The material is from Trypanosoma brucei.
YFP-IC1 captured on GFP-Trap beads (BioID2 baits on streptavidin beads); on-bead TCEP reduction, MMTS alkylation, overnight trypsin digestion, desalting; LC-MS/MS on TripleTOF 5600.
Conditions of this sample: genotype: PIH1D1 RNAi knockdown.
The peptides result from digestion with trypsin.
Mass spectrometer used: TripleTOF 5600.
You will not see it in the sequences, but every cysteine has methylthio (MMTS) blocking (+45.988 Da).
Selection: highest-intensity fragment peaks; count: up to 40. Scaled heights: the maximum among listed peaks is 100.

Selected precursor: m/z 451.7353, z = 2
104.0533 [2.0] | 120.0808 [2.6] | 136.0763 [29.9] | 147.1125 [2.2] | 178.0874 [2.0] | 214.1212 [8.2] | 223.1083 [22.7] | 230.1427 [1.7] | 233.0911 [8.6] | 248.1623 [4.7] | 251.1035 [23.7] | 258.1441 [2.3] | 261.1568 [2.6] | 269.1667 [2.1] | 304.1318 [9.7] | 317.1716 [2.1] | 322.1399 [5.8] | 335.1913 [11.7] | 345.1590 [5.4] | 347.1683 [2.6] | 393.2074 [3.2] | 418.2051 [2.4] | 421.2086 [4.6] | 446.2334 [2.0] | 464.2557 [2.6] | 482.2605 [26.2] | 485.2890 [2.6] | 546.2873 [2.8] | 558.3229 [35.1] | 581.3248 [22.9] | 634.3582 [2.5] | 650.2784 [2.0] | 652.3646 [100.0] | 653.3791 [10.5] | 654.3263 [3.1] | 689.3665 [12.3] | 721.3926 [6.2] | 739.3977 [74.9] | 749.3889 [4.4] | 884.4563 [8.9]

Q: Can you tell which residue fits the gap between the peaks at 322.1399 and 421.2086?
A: The peaks are 99.0687 apart, matching valine (V) with residue mass 99.0684.

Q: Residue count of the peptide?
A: It has 8 residues.

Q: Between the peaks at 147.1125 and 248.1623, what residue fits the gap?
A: Peak-to-peak difference 101.0498; matches threonine (T), residue mass 101.0477.

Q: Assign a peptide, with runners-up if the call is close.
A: YSAVFSTK
Certainty: very high

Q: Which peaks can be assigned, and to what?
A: immonium F = 120.0808, immonium Y = 136.0763, y1 = 147.1125, a2 = 223.1083, b2-H2O = 233.0911, y2 = 248.1623, b2 = 251.1035, int. SAV = 258.1441, b3-H2O = 304.1318, b3 = 322.1399, y3 = 335.1913, a4 = 393.2074, b4 = 421.2086, y4-H2O = 464.2557, y4 = 482.2605, y5 = 581.3248, y6-H2O = 634.3582, y6 = 652.3646, y6+i = 653.3791, y7-H2O = 721.3926, y7 = 739.3977

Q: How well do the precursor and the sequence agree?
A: From the calculated m/z, 451.7345, an error of +1.7 ppm follows.

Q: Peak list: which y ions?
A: y1, y2, y3, y4, y5, y6 and y7.

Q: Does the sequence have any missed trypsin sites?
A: Count: 0.